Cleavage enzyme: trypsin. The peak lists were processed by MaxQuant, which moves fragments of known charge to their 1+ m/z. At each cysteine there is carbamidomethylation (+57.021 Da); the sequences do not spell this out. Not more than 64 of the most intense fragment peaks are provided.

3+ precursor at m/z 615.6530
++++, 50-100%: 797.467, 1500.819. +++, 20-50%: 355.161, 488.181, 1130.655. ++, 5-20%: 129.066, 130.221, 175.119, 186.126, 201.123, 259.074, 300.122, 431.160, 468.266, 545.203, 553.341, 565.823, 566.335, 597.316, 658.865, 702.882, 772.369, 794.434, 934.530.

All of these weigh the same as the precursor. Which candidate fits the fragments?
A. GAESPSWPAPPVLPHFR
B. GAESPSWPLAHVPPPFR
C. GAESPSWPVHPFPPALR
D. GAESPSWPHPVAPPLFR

C. b and y ions matched: 7 for A, 7 for B, 10 for C and 7 for D.

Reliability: firm
Annotated peaks: 129.066 is b(2); 175.119 is y(1); 553.341 is y(5); 565.823 is y(10)(2+); 658.865 is y(11)(2+); 794.434 is y(14)(2+); 797.467 is y(7); 934.530 is y(8); 1130.655 is y(10); 1500.819 is y(13)